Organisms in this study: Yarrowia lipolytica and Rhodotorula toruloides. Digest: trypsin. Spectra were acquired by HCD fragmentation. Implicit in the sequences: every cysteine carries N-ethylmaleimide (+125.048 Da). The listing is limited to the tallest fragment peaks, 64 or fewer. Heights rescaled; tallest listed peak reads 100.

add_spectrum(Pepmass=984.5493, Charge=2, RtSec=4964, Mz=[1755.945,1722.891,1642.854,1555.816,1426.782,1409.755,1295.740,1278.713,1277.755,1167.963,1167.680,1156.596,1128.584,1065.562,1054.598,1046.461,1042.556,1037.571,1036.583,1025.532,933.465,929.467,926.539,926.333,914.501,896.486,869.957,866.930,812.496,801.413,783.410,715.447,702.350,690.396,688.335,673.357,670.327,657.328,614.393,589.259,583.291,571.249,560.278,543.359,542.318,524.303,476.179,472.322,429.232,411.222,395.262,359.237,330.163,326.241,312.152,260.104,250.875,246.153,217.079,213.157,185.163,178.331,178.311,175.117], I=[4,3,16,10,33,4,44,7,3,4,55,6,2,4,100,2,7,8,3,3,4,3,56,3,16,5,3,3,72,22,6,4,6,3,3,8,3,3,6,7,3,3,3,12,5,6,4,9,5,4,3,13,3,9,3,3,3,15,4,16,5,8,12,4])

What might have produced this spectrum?
VLLSEMQIQNPTAALIAR
Reliability: confident, 99%

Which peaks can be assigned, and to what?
[(175.117, "y1"), (185.163, "a2"), (213.157, "b2"), (217.079, "SE internal"), (246.153, "y2"), (260.104, "MQ internal"), (312.152, "LSE-H2O internal"), (326.241, "b3"), (330.163, "LSE internal"), (359.237, "y3"), (395.262, "b4-H2O"), (472.322, "y4"), (476.179, "SEMQ internal"), (524.303, "b5-H2O"), (542.318, "b5"), (543.359, "y5"), (614.393, "y6"), (673.357, "b6"), (715.447, "y7"), (783.410, "b7-H2O"), (801.413, "b7"), (812.496, "y8"), (869.957, "y16-NH3 2+"), (896.486, "b8-H2O"), (914.501, "b8"), (926.539, "y9"), (1025.532, "b9-NH3"), (1036.583, "y10-H2O"), (1037.571, "y10-NH3"), (1042.556, "b9"), (1054.598, "y10"), (1156.596, "b10"), (1167.680, "y11"), (1278.713, "y12-NH3"), (1295.740, "y12"), (1409.755, "y13-NH3"), (1426.782, "y13"), (1555.816, "y14"), (1642.854, "y15"), (1755.945, "y16")]

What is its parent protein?
T-complex protein 1 subunit zeta (AAT19DRAFT_10046, A0A2T0A1R3, Rhodotorula toruloides), residues 63 to 80; the same sequence is also encoded elsewhere (other genes: 3).